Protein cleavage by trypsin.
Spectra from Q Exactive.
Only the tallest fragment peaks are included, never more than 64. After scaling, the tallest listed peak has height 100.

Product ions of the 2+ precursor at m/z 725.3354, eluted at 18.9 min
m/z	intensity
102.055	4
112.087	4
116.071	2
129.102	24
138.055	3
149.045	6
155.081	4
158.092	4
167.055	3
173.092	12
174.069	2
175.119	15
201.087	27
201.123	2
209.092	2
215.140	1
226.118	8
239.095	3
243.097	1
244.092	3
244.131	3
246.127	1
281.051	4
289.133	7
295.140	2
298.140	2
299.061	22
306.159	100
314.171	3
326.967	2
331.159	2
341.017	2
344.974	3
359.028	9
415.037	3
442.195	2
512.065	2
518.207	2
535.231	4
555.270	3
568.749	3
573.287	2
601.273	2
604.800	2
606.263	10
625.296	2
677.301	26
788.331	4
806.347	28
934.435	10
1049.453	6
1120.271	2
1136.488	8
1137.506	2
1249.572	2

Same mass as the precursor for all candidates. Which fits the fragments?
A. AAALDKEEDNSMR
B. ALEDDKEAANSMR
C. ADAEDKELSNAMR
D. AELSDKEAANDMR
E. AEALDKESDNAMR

Final answer: D, AELSDKEAANDMR.

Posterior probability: 99%
Ion assignments: 175.119 = y1+, 306.159 = y2+, 535.231 = y4+, 606.263 = y5+, 677.301 = y6+, 806.347 = y7+, 934.435 = y8+, 1049.453 = y9+, 1136.488 = y10+, 568.749 = y10++, 1249.572 = y11+, 625.296 = y11++, 201.087 = b2+, 314.171 = b3+, 158.092 = y1-NH3+, 289.133 = y2-NH3+, 518.207 = y4-NH3+, 788.331 = y7-H2O+, 173.092 = a2+, 201.123 = int(LS), 244.131 = int(DK), 331.159 = int(SDK), 102.055 = imm(E), 112.087 = imm(R-NH3)